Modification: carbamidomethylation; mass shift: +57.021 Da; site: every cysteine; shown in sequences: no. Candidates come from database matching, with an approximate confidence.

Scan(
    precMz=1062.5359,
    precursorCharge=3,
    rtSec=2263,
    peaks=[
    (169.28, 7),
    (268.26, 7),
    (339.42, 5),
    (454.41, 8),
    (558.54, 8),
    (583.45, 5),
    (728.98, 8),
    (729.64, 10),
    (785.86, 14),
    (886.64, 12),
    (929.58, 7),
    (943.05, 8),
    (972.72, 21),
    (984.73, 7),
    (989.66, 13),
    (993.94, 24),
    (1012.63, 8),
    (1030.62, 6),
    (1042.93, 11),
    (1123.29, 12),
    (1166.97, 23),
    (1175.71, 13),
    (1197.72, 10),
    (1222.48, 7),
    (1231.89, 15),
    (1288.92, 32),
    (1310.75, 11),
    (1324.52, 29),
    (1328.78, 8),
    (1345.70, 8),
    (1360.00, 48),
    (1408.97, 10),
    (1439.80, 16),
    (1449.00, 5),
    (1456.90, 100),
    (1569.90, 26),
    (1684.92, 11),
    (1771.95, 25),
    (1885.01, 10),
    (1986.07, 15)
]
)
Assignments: 558.54 y5; 989.66 y8; 1175.71 y10; 1456.90 y13; 728.98 y13++; 1569.90 y14; 785.86 y14++; 1684.92 y15; 1771.95 y16; 886.64 y16++; 1885.01 y17; 943.05 y17++; 1986.07 y18; 993.94 y18++; 1042.93 y19++; 1123.29 y20++; 1166.97 y21++; 1288.92 y23++; 1324.52 y24++; 1360.00 y25++; 1408.97 y26++; 1439.80 y13-NH3; 984.73 y18-H2O++; 1449.00 y27-H2O++
Likeliest peptide: SALPVAADESCVTLSDIPAIADRCDIANLK
Confidence: 99%
Residues whose order the peaks leave open: S1-P4, D8-E9, P18-I20, A21-D22, R23-D25, I26-K30

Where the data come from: Sample details: run type: fraction series; organism: Candidatus Nanohaloarchaeum antarcticus with Halorubrum lacusprofundi (enrichment co-culture); material: cells (whole cell protein extract); extract: SDS-PAGE gel slice, in-gel trypsin digest; fraction: gel slice below 52 kDa. The proteins underwent trypsin digestion. Spectrometer: Orbitrap Fusion Lumos. The fragment scans are low resolution (about ±0.5 m/z).